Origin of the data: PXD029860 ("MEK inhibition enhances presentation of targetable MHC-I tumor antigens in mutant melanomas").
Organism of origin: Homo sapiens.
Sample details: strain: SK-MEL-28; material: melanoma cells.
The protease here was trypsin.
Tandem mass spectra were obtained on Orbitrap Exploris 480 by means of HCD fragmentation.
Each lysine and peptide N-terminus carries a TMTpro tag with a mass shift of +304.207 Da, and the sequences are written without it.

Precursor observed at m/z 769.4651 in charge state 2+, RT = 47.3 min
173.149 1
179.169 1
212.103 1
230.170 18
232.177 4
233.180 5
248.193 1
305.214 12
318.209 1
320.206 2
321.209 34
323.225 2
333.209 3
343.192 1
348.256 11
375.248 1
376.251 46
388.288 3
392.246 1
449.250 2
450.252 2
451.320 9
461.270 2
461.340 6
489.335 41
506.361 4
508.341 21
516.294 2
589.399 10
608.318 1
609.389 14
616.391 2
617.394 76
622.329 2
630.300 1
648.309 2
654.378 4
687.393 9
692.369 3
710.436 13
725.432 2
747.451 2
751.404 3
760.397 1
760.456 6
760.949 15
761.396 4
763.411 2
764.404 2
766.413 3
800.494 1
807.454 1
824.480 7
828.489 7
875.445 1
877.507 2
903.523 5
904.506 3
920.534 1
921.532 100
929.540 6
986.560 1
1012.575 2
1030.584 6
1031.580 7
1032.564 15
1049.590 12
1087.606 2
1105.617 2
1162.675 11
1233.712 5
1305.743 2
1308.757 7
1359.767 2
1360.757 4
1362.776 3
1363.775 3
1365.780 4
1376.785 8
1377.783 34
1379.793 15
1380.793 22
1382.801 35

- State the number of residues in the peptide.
  9 amino acid residues.

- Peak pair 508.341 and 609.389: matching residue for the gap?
  The residue matching the gap of 101.048 is threonine (T), residue mass 101.048.

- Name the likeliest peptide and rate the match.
  AIQPNTTGK (prob. 99%)

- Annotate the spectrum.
  y1 451.32; y2 508.34; y3 609.39; y4 710.44; y5 824.48; y6 921.53; y6++ 461.27; y7 1049.59; y8 1162.68; b1 376.25; b2 489.34; b3 617.39; b5 828.49; b6 929.54; b7 1030.58; b8 1087.61; y5-NH3 807.45; y6-H2O 903.52; y6-NH3 904.51; y7-H2O 1031.58; y7-NH3 1032.56; y7-H2O++ 516.29; b7-H2O 1012.58; a1 348.26; a2 461.34; a3 589.40; a5 800.49; parent-H2O++ 760.46; parent-NH3++ 760.95; internal PN 212.10; cleaved tag 305.21

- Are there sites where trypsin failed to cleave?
  None present.

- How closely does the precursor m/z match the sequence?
  Calculation gives m/z 769.4633, hence an error of +2.3 ppm.

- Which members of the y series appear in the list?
  y1, y2, y3, y4, y5, y6, y7 and y8.

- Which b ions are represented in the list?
  b1, b2, b3, b5, b6, b7 and b8.